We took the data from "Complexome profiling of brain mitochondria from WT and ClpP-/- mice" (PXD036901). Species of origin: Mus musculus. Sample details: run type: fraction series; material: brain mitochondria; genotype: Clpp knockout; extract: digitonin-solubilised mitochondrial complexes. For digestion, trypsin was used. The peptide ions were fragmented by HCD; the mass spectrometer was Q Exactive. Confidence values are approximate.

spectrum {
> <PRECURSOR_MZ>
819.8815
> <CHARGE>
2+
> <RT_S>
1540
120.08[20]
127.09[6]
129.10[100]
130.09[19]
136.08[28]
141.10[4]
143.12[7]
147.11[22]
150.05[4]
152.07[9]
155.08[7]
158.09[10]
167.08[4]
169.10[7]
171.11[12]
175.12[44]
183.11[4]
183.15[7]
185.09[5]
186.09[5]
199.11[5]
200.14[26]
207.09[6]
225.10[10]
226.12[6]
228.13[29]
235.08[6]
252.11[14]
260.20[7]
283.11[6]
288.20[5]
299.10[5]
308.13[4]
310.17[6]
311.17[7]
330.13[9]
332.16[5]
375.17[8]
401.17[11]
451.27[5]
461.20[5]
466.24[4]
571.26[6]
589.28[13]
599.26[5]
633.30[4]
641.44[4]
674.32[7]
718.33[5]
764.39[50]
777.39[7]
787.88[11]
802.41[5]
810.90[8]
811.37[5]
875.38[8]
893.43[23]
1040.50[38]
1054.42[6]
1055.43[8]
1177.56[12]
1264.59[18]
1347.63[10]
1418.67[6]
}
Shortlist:
1) [Carbamidomethyl]-VAM[Oxidation]SHFEPSEYIR: 70%
2) another sequence or form: 30%
Ion assignments:
immonium F 120.08
a1 129.10
immonium Y 136.08
y1-NH3 158.09
int. PS-H2O 167.08
y1 175.12
int. PS 185.09
a2 200.14
int. SH-H2O 207.09
int. SH 225.10
b2 228.13
y2 288.20
b3-CH4SO 311.17
b3 375.17
y3 451.27
int. FEPS 461.20
a5 571.26
y9^2+ 589.28
b5 599.26
y6 764.39
prec-CH4SO^2+ 787.88
prec-NH3^2+ 811.37
b7 875.38
y7 893.43
y8 1040.50
y9 1177.56
y10 1264.59
y11-CH4SO 1347.63
y12-CH4SO 1418.67